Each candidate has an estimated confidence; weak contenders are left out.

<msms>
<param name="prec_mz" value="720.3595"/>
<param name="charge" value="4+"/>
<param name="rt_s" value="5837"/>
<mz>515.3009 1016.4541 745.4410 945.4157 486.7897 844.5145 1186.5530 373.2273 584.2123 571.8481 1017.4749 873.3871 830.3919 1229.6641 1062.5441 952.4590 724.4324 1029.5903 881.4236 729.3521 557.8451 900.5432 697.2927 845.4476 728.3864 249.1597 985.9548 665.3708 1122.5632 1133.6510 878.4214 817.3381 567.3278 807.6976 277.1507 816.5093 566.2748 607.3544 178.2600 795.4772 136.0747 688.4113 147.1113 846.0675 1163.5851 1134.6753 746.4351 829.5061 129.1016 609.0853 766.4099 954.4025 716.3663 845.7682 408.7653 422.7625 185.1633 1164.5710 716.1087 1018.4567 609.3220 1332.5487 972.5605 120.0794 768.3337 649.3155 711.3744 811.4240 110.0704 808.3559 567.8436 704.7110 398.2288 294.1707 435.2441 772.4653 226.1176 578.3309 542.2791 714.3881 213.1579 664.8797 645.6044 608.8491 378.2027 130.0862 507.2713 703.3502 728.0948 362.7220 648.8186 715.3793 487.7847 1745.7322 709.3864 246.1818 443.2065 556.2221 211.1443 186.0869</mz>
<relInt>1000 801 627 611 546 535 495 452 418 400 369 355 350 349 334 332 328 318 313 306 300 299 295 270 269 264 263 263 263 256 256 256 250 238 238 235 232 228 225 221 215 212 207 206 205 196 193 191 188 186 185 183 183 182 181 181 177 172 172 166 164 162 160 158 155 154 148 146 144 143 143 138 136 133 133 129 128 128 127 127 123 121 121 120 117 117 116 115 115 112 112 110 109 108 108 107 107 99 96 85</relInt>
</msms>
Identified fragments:
- y1 +K, 147.11
- y2 +V, 246.18
- y6, 724.43
- y6++, 362.72
- y7 +A, 795.48
- y10 +PQI, 1133.65
- y10++, 567.33
- y22+++, 811.42
- b5, 584.21
- b6 +I, 697.29
- b7 +A, 768.33
- b9 +GE, 954.40
- b13, 1332.55
- b16 +HYI, 1745.73
- b16++, 873.39
- b18++ +PQ, 985.95
- b22+++, 807.70
- b24+++ +IV, 878.42
- y1-H2O, 129.10
- y1-NH3, 130.09
- prec-NH3++++, 716.11
- immonium H, 110.07
- immonium F, 120.08
- immonium Y, 136.07
- prec-NH3++++ isotope, 716.37
Best hit: SN[Ammonia-loss]DFHIAGESYAGHYIPQIAHEIVVK
Certainty: likely
Competing matches: none

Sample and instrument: Conditions of this sample: organism: Saccharomyces cerevisiae. The peptides result from digestion with trypsin. The fragmentation method was HCD.